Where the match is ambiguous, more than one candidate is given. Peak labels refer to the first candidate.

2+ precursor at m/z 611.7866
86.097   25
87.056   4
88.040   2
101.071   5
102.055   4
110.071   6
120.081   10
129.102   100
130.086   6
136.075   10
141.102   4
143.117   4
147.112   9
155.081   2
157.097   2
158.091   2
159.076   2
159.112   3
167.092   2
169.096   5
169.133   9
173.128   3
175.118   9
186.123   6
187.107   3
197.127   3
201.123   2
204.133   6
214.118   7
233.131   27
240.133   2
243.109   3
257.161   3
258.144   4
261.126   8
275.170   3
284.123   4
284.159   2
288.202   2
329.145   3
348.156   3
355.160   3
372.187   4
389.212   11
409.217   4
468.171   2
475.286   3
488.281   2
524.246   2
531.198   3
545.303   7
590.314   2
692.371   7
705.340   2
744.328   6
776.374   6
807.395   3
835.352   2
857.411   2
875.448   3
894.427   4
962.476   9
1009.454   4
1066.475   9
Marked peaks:
147.11	y1 +K
275.17	y2 +Q
389.21	y3 +N
488.28	y4 +V
545.30	y5 +G
692.37	y6 +F
807.40	y7 +D
894.43	y8 +S
1009.45	y9 +D
1066.48	y10 +G
157.10	b1 +[Carbamidomethyl]-V
214.12	b2 +G
329.15	b3 +D
531.20	b5 +SD
130.09	y1-NH3
257.16	y2-H2O
258.14	y2-NH3
372.19	y3-NH3
129.10	a1
186.12	a2
243.11	internal NQ
87.06	immonium N
88.04	immonium D
101.07	immonium Q
120.08	immonium F
Suggested sequence: [Carbamidomethyl]-VGDSDFGVNQK 0.85
Modified residues: carbamidomethylation on the N-terminus; Molecular formula: C51H79N15O20; Calculated monoisotopic mass: 1221.5626 Da; Error: -3.2 ppm; Bond coverage: 10 of 10; Protein match: DUF1499 domain-containing protein (PTTT1_LOCUS21154, A0A8J9TL52); Protein positions: 164-174; Measured neutral mass: 1221.559 Da; Order taken from the database: none

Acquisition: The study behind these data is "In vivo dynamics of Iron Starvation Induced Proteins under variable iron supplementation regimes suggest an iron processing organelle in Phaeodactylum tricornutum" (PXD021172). The sample was taken from Phaeodactylum tricornutum. Digestion enzyme: trypsin. The instrument used was Q Exactive Plus.